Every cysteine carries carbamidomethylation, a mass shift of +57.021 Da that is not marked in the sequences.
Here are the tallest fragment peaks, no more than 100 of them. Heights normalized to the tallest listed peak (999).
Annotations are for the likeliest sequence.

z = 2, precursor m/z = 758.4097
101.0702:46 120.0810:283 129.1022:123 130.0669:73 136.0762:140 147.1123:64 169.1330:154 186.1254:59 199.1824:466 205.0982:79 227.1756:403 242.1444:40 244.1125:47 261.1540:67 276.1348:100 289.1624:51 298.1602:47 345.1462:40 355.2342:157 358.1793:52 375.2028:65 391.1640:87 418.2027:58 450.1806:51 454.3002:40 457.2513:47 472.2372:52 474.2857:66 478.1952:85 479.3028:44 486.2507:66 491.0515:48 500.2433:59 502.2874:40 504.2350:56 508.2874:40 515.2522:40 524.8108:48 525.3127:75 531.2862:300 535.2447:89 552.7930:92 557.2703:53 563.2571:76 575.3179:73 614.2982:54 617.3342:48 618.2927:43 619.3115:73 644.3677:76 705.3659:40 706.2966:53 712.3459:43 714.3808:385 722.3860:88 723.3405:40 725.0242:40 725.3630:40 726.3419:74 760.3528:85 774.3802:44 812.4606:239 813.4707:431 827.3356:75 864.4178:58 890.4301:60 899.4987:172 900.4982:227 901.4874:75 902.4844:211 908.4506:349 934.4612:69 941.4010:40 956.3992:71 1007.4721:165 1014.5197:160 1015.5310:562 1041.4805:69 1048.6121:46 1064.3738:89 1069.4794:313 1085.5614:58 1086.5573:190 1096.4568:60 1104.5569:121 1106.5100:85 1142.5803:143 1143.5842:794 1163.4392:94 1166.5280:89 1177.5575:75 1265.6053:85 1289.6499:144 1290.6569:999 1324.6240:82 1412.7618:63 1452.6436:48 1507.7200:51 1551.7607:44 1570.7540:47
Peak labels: immonium F (120.0810) | a2 (199.1824) | b2 (227.1756) | internal-FGA (276.1348) | y2 (289.1624) | internal-FGAD (391.1640) | y3 (418.2027) | y4 (531.2862) | b6 (617.3342) | y5 (644.3677) | y7 (812.4606) | y8 (899.4987) | y9 (1014.5197) | y10 (1085.5614) | y11 (1142.5803) | y12 (1289.6499)
Candidates, best first:
1. LIFGADSPAILENR | 99%
Modifications: none | Calculated mass: 1514.8093 Da | Error: -2.9 ppm | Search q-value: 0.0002 | From protein: Aspartate aminotransferase (E5676_scaffold455G006240, A0A5D3E5T1) | Organism: Cucumis melo | Residues whose order the peaks leave open: P8-A9, N13-R14

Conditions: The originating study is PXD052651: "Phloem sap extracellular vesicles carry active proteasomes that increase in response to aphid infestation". In terms of species, the sample is from Cucumis melo var. momordica. Phloem sap EVs purified, processed by automated SP3 on carboxylate magnetic beads, trypsin digested; nanoLC C18 60 min gradient on TripleTOF 6600plus, data-dependent acquisition. Recorded for this sample: material: phloem sap extracellular vesicles. Enzymatic digestion was performed using trypsin. MS instrument: TripleTOF 5600.